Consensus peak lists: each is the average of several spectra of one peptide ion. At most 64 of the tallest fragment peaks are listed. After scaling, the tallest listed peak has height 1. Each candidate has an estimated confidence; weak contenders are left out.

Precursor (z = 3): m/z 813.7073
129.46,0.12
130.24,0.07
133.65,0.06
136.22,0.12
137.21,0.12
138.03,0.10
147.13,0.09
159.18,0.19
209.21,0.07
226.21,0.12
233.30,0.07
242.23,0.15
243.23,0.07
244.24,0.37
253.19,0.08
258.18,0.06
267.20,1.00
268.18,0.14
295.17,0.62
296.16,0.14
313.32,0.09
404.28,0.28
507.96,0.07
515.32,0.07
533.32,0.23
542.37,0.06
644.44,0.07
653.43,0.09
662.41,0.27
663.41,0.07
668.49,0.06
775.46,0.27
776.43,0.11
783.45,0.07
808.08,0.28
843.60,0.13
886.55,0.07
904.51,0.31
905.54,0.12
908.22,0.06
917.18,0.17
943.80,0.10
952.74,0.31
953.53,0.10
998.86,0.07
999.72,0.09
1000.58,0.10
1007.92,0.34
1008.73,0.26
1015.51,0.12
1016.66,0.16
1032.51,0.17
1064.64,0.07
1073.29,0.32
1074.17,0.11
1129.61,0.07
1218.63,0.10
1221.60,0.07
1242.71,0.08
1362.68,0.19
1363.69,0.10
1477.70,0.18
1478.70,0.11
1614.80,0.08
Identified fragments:
  267.20 a2
  295.17 b2
  244.24 y2
  1073.29 y18 2+
  904.51 y7
  952.74 y16 2+
  404.28 y3
  662.41 y5
  775.46 y6
  533.32 y4
  1362.68 y11
  159.18 immonium W
  1477.70 y12
  1032.51 y8
  917.18 y15 2+
  1016.66 y17 2+
  843.60 y14 2+
  226.21 y2-H2O
  905.54 y7 13C
  1015.51 y8-NH3
  776.43 y6 13C
  1478.70 y12 13C
  1218.63 y9
  1363.69 y11 13C
  147.13 y1
  653.43 y10 2+
  1614.80 y13
  886.55 y7-H2O
  1221.60 b11
  663.41 y5 13C
  515.32 y4-H2O
Top candidate: FFIQAFAHDGSWQELEEC(cam)PK
Chance of being right: 0.99
Other possibilities: none
Modifications: carbamidomethylation on C18 | Elemental formula: C112H155N27O33S | Calculated monoisotopic mass: 2438.1001 Da | Matched intensity: 65% | Bonds covered: 18 of 19

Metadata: Species sampled: Zea mays. Acquired with HCD fragmentation. Fragments were measured at unit resolution, so match them within 0.5 m/z.